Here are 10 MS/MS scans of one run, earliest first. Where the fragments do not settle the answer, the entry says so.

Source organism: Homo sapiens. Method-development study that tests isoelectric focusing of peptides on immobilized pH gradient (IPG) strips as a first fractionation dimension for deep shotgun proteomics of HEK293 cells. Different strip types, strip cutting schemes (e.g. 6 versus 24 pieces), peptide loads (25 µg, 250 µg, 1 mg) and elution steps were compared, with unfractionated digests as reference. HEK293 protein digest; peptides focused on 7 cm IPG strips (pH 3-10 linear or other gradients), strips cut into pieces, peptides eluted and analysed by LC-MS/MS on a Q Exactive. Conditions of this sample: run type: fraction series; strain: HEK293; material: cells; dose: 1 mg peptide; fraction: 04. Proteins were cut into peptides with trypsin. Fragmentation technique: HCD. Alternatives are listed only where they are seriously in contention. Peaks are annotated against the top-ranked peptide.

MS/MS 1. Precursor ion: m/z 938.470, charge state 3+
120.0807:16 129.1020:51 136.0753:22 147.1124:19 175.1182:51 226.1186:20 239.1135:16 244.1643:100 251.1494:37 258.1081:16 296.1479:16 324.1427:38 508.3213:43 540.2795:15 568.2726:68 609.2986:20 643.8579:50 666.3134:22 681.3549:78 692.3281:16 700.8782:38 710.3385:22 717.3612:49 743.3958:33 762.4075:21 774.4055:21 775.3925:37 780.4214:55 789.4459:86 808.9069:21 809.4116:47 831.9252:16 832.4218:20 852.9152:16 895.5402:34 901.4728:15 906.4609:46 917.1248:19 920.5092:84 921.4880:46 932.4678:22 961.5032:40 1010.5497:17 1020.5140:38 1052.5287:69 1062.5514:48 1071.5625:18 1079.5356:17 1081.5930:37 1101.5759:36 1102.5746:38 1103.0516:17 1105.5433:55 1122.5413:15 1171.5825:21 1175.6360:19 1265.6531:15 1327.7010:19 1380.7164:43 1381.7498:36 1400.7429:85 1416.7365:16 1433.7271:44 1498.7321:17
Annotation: y1-18 at 129.1020; y1 at 147.1124; y2 at 244.1643; b2 at 258.1081; b5-18^2 at 296.1479; b5 at 609.2986; b6-18 at 692.3281; y12^2 at 700.8782; b6 at 710.3385; b8 at 906.4609; parent-18^3 at 932.4678; y8 at 961.5032; y18^2 at 1052.5287; y9 at 1062.5514; y19^2 at 1103.0516; y20^2 at 1171.5825; y10 at 1175.6360; y12 at 1400.7429
First choice: EQTLHTPVMM(+15.99)QTPQLTSTIMREPK
Match probability: 55%
Close rivals: EQTLHTPVM(+15.99)MQTPQLTSTIMREPK, 35%
Same sequence; the site is what is uncertain.

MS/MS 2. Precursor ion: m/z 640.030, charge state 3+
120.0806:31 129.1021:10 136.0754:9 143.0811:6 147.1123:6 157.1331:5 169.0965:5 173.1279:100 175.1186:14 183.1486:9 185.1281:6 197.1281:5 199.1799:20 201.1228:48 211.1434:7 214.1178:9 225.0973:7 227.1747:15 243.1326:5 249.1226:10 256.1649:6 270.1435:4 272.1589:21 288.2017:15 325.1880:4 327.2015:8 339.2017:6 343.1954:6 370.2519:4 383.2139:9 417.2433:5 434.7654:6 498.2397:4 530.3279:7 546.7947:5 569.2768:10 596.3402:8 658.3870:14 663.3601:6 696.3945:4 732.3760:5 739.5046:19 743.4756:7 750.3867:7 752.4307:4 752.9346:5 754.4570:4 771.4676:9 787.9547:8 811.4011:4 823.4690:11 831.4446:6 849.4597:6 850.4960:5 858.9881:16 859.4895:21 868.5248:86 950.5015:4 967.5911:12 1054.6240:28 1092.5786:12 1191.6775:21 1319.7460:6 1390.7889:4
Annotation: int. AA at 143.0811; int. LA-28 at 157.1331; a2 at 173.1279; y1 at 175.1186; int. PL-28 at 183.1486; int. LA at 185.1281; int. VP at 197.1281; b2 at 201.1228; int. PL at 211.1434; int. AAA at 214.1178; int. HS at 225.0973; int. LE at 243.1326; int. LAA at 256.1649; b3 at 272.1589; y2 at 288.2017; b4-18 at 325.1880; int. LAAA at 327.2015; int. PLQ at 339.2017; b4 at 343.1954; y3 at 417.2433; y7^2 at 434.7654; y4 at 530.3279; y10^2 at 596.3402; y5 at 658.3870; y13^2 at 752.4307; y13^2 13C at 752.9346; y6 at 771.4676; y14^2 at 787.9547; y15^2 at 823.4690; y16^2 at 858.9881; y16^2 13C at 859.4895; y7 at 868.5248; b10 at 950.5015; y8 at 967.5911; y9 at 1054.6240; y10 at 1191.6775; y11 at 1319.7460; y12 at 1390.7889
First choice: SLAAALAQHSVPLQLELR selected as M+1
Match probability: 90%

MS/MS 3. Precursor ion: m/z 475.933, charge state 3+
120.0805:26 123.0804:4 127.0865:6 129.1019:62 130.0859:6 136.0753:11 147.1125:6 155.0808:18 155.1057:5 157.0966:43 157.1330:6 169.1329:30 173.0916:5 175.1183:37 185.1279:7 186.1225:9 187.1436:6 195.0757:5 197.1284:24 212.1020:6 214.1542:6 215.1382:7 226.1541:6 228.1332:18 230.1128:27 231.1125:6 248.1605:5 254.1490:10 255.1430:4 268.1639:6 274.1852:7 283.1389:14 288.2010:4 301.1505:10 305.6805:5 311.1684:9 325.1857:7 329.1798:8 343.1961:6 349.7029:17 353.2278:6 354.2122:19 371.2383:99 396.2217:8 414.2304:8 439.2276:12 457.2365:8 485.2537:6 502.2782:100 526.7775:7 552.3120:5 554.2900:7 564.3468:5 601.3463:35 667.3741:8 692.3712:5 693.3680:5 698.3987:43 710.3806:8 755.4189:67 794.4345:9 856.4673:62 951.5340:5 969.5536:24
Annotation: int. GP-28 at 127.0865; a1 at 129.1019; int. GP at 155.0808; b1 at 157.0966; int. PV-28 at 169.1329; int. AT at 173.0916; y1 at 175.1183; y3^2 at 186.1225; int. LT-28 at 187.1436; int. PV at 197.1284; int. TQ-18 at 212.1020; int. LT at 215.1382; b2 at 228.1332; int. TQ at 230.1128; int. GPV at 254.1490; y2 at 274.1852; int. ATQ-18 at 283.1389; int. ATQ at 301.1505; b3-18 at 311.1684; int. TQL-18 at 325.1857; b3 at 329.1798; int. TQL at 343.1961; y6^2 at 349.7029; y3-18 at 353.2278; y3-17 at 354.2122; y3 at 371.2383; int. ATQL at 414.2304; b4-18 at 439.2276; b4 at 457.2365; y4-17 at 485.2537; y4 at 502.2782; b5-18 at 552.3120; y5 at 601.3463; y6 at 698.3987; b7-18 at 710.3806; y7 at 755.4189; y8 at 856.4673; y9-18 at 951.5340; y9 at 969.5536
First choice: (+43.01)-LATQLTGPVMPVR
Match probability: 99%

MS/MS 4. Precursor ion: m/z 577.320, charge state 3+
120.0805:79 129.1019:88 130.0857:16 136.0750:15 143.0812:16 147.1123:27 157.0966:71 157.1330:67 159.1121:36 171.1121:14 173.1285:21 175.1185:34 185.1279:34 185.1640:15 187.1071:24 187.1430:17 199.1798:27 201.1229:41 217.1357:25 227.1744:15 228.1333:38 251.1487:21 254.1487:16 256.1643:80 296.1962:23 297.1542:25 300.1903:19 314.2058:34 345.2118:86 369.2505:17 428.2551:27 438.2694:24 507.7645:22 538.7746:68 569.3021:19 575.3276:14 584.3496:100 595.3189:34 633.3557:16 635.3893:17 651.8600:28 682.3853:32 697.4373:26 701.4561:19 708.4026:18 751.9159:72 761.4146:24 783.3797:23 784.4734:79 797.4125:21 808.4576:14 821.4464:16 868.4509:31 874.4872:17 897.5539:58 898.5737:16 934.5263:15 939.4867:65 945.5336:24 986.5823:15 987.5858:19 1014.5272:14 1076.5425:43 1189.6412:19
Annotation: y1-18 at 129.1019; y1-17 at 130.0857; y1 at 147.1123; b2 at 228.1333; int. LSL-18 at 296.1962; b3-18 at 297.1542; int. LSL at 314.2058; y3 at 345.2118; y10^2 at 538.7746; y5 at 569.3021; y11^2 at 595.3189; y12^2 at 651.8600; y6 at 682.3853; y13^2 at 708.4026; y14^2 at 751.9159; y7 at 797.4125; y15^2 at 808.4576; y8 at 868.4509; y9 at 939.4867; y10 at 1076.5425; y11 at 1189.6412
First choice: (+43.01)-ALSLLLHAADISHPTK
Match probability: 99%
Likely interfering peptide: SVLIMDGASAFGTIAIQLAHHR (4+, m/z 577.81): y1 at 175.1185; b2 at 187.1071; b3 at 300.1903; y5 at 633.3557; y6 at 761.4146; y8 at 945.5336

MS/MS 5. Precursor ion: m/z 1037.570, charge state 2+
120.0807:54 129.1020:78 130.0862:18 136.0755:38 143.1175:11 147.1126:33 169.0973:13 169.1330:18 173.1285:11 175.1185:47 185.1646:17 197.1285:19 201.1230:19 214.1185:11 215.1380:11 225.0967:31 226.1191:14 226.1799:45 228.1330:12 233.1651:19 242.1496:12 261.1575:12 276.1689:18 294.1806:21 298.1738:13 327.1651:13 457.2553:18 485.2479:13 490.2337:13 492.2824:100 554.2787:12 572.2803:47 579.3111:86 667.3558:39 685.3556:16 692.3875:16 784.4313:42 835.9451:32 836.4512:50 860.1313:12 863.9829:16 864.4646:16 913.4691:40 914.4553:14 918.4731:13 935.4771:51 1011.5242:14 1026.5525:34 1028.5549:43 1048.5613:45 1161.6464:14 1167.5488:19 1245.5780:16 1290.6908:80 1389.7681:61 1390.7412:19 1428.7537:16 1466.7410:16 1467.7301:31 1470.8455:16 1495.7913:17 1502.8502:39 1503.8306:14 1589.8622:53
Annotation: imm. F at 120.0807; y1-18 at 129.1020; y1-17 at 130.0862; y1 at 147.1126; int. LS-28 at 173.1285; int. LS at 201.1230; int. SH at 225.0967; int. LN at 228.1330; a2 at 233.1651; b2 at 261.1575; y2-18 at 276.1689; y2 at 294.1806; int. ISP at 298.1738; a4 at 457.2553; b4 at 485.2479; y4 at 492.2824; b5-18 at 554.2787; b5 at 572.2803; y5 at 579.3111; b6-18 at 667.3558; b6 at 685.3556; y6 at 692.3875; b7 at 784.4313; y15^2 at 863.9829; b8 at 913.4691; y8-17 at 918.4731; y8 at 935.4771; b9 at 1026.5525; parent-18^2 at 1028.5549; y9 at 1048.5613; y10 at 1161.6464; y11 at 1290.6908; y12 at 1389.7681; b13 at 1495.7913; y13 at 1502.8502; y14 at 1589.8622
First choice: FLSHSLVELLNQ(+0.98)ISPTFK
Match probability: 50%
Close rivals: FLSHSLVELLN(+0.98)QISPTFK, 40%
Same sequence; the site is what is uncertain.

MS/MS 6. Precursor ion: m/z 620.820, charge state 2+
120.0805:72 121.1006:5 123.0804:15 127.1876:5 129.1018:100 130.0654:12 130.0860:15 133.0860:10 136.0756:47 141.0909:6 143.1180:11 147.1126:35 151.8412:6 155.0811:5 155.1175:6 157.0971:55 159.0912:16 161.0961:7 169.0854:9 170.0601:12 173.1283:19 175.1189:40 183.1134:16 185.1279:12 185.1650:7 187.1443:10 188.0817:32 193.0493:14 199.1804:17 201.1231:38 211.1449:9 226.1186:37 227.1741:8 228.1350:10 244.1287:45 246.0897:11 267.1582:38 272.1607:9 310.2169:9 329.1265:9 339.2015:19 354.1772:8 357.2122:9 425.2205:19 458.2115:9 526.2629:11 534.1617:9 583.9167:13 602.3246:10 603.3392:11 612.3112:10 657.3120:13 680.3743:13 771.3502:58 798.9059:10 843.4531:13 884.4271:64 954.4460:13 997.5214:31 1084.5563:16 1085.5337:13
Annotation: imm. F at 120.0805; a1 at 129.1018; y1-17 at 130.0860; y1 at 147.1126; b1 at 157.0971; int. SL-28 at 173.1283; int. SL-18 at 183.1134; int. LL-28 at 199.1804; int. SL at 201.1231; b2-18 at 226.1186; int. LL at 227.1741; int. LN at 228.1350; b2 at 244.1287; int. NM at 246.0897; b3-18 at 339.2015; b3 at 357.2122; y3 at 425.2205; y4 at 526.2629; parent-17^2 at 612.3112; y5 at 657.3120; y6 at 771.3502; y7 at 884.4271; y8 at 997.5214; y9 at 1084.5563
First choice: (+43.01)-LSLLNMTFMK
Match probability: 99%

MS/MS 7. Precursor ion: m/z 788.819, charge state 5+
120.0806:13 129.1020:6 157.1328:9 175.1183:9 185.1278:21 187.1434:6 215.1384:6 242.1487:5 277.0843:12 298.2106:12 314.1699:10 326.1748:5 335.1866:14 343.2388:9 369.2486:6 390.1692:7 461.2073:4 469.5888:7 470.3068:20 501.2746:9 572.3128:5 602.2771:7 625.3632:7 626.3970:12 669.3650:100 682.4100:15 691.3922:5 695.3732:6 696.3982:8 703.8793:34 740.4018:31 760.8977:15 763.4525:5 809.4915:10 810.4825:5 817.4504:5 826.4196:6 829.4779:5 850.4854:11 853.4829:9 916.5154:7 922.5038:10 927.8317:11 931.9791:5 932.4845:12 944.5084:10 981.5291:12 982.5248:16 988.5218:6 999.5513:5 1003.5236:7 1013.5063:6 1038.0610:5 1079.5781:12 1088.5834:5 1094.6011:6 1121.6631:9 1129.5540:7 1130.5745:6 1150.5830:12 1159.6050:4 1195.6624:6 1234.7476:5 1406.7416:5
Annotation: imm. F at 120.0806; y1 at 175.1183; b3 at 343.2388; y13^3 at 469.5888; y4 at 470.3068; int. PELFD at 602.2771; y6 at 626.3970; b6 at 682.4100; y13-17^2 at 695.3732; y13^2 at 703.8793; y14^2 at 760.8977; y7 at 763.4525; y15^2 at 826.4196; b7 at 829.4779; y8 at 850.4854; a8 at 916.5154; y25^3 at 927.8317; b16^2 at 931.9791; b8 at 944.5084; y9 at 981.5291; b17^2 at 988.5218; b18^2 at 1038.0610; b19-18^2 at 1079.5781; b19^2 at 1088.5834; y10 at 1094.6011; b10 at 1159.6050; y11 at 1195.6624; y13 at 1406.7416
First choice: KLTPELFDSQPDLLHQLVTLMNPNTLMSHGVPVVR
Match probability: 99%
Likely interfering peptide: ALLAGQAALLQALM(+15.99)ELAPASAPAR (3+, m/z 788.44): b2 at 185.1278; b3 at 298.2106; b4 at 369.2486; y5 at 501.2746; y6 at 572.3128; b7 at 625.3632; y7 at 669.3650; b8 at 696.3982; y8 at 740.4018; y9 at 853.4829; y10 at 982.5248; b12 at 1121.6631; b13 at 1234.7476

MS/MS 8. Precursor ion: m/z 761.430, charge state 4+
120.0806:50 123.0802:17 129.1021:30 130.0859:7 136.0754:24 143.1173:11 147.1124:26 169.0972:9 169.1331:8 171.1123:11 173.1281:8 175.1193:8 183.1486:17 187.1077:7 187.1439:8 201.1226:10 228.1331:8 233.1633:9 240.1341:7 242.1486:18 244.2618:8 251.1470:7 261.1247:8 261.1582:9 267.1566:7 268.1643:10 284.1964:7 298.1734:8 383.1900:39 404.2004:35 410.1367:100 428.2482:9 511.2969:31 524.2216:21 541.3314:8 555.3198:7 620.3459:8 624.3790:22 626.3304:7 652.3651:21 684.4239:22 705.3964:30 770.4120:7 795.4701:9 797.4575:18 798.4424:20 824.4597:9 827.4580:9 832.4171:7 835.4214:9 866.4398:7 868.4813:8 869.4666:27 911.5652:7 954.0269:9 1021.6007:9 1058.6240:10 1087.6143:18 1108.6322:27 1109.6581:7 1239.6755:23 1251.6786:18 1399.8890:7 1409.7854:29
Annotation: a2 at 129.1021; y1-17 at 130.0859; y1 at 147.1124; int. APA at 240.1341; int. AIG at 242.1486; int. PAV at 268.1643; int. VAI at 284.1964; int. PAVD at 383.1900; b5 at 428.2482; y4 at 511.2969; b6 at 541.3314; y11^2 at 620.3459; y5 at 624.3790; b7-18 at 652.3651; y13^2 at 705.3964; y15^2 at 797.4575; b9 at 869.4666; y18^2 at 954.0269; y9 at 1021.6007; y21^2 at 1087.6143; y10 at 1108.6322; y11 at 1239.6755; y24^2 at 1251.6786; y13 at 1409.7854
First choice: VGVTALQ(+0.98)QAPAVDVVAIGLMSGQVIIHNIK
Match probability: 50%
Close rivals: VGVTALQQ(+0.98)APAVDVVAIGLMSGQVIIHNIK, 35%
Same sequence; the site is what is uncertain.

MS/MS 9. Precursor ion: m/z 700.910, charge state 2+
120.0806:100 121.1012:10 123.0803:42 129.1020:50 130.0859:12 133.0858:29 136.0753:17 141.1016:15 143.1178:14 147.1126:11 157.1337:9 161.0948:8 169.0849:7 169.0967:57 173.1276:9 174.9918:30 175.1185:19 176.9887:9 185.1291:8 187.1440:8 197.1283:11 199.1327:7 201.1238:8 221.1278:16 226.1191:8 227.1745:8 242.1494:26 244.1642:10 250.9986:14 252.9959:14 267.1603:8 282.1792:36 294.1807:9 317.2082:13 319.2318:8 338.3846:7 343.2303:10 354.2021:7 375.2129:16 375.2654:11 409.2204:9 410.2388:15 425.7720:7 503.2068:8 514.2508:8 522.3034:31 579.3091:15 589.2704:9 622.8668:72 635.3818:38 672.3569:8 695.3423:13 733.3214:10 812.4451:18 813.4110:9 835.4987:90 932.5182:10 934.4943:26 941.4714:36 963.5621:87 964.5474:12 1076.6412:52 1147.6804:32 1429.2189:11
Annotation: imm. F at 120.0806; a1 at 129.1020; int. PA-28 at 141.1016; int. AL-28 at 157.1337; int. PA at 169.0967; int. SL-28 at 173.1276; y1 at 175.1185; int. AL at 185.1291; int. SL at 201.1238; int. LL at 227.1745; int. LQ at 242.1494; int. PAL at 282.1792; y3 at 409.2204; int. PALQ at 410.2388; y4 at 522.3034; y11^2 at 622.8668; y5 at 635.3818; y7 at 835.4987; y8 at 963.5621; y9 at 1076.6412; y10 at 1147.6804
First choice: (+43.01)-IPALQSLLLFSR
Match probability: 90%

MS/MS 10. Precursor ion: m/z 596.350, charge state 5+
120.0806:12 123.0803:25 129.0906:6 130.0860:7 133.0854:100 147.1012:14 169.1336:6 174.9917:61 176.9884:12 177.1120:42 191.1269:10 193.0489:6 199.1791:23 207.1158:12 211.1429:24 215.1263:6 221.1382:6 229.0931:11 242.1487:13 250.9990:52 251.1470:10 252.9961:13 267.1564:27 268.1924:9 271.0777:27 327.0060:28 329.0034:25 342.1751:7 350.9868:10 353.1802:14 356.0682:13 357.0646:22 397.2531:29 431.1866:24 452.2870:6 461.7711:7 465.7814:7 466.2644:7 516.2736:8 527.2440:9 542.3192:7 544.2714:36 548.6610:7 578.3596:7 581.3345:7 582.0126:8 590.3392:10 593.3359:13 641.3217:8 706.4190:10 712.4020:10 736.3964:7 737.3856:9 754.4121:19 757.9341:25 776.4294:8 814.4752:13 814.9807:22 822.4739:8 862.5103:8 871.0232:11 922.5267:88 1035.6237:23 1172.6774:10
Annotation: y1-17 at 130.0860; int. NNI at 342.1751; y3 at 397.2531; b4 at 431.1866; int. PLLQ at 452.2870; y8^2 at 461.7711; a5 at 516.2736; b5-17 at 527.2440; b5 at 544.2714; y5-18 at 593.3359; b6 at 641.3217; y6 at 712.4020; b7-18 at 736.3964; b7-17 at 737.3856; b7 at 754.4121; y13^2 at 757.9341; y14^2 at 814.4752; y14^2 13C at 814.9807; y15-17^2 at 862.5103; y15^2 at 871.0232; y8 at 922.5267; y9 at 1035.6237; y10 at 1172.6774
First choice: TTNNIPLLQQILLTLQHLPLTVDHLK selected as M+1
Match probability: 90%